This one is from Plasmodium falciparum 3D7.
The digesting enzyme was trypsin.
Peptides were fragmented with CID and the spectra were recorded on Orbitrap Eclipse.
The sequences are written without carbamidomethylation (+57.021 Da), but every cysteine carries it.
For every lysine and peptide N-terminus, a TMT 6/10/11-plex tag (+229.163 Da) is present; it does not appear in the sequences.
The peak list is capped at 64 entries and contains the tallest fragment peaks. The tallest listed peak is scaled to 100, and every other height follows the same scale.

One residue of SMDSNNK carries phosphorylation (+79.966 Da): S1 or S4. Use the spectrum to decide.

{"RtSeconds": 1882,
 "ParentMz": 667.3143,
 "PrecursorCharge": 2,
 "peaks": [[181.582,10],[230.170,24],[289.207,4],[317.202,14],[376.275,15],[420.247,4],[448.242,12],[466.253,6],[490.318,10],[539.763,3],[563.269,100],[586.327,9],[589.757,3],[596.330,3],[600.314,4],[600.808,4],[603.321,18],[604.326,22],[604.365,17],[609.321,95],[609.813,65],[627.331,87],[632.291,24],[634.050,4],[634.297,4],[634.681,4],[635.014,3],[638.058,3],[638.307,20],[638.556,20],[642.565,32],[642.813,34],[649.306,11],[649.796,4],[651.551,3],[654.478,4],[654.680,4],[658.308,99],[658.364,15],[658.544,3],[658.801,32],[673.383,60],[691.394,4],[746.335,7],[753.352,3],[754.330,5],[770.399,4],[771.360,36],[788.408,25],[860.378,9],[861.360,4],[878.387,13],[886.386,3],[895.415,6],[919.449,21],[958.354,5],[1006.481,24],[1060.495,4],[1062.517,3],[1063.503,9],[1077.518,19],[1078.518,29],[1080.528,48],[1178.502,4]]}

SMDS[Phospho]NNK, modified at S4. S4, not S1, is consistent with b1 at 317.202, b3 at 563.269 and y4 at 771.360.

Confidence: 0.99
Assignments: b3 at 563.269; precursor-H2O++ at 658.308; y4-H3PO4 at 673.383; y4 at 771.360; precursor-NH3++ at 658.801; y5-H3PO4 at 788.408; b4-H3PO4 at 632.291; whole tag at 230.170; y6-H3PO4 at 919.449; y3 at 604.365; y1 at 376.275; b1 at 317.202; b2 at 448.242; y2 at 490.318; b6-H3PO4 at 860.378; b5-H3PO4 at 746.335; b6 at 958.354; y4-NH3 at 754.330; a2 at 420.247; a1 at 289.207; y4-H2O at 753.352; y5 at 886.386